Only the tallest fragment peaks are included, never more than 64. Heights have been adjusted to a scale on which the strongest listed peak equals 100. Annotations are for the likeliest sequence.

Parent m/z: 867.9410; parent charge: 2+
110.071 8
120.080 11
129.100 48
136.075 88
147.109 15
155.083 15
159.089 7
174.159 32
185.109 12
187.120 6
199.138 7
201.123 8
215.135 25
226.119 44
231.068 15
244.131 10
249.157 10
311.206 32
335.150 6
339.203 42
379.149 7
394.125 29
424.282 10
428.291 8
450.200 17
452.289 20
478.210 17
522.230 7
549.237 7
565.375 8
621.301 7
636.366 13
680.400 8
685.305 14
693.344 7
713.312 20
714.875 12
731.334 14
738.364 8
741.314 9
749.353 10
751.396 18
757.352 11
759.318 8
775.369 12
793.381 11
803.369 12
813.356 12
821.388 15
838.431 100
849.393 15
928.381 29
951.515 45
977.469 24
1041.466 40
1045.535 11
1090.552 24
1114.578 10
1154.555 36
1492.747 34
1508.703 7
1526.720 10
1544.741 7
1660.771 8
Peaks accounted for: 522.230: y4, 813.356: y6, 928.381: y7, 1041.466: y8, 1154.555: y9, 1492.747: y13, 621.301: y5-CH4SO, 749.353: y6-CH4SO, 977.469: y8-CH4SO, 1090.552: y9-CH4SO, 738.364: y13-NH3++, 226.119: PGA internal, 339.203: IPGA internal, 452.289: PGAII internal, 136.075: imm(Y)
Best hit: EIPGAIILDQYNNM(+15.99)K 98%
PTMs: oxidation on M14
Elemental formula: C76H123N19O25S
Calculated monoisotopic mass: 1733.8658 Da
Precursor mass error: +0.9 ppm
Share of listed intensity explained: 36%
Order not fixed by the main ion series: E1-I2, P3-I6, Q10-Y11, N12-K15

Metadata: Protease: trypsin.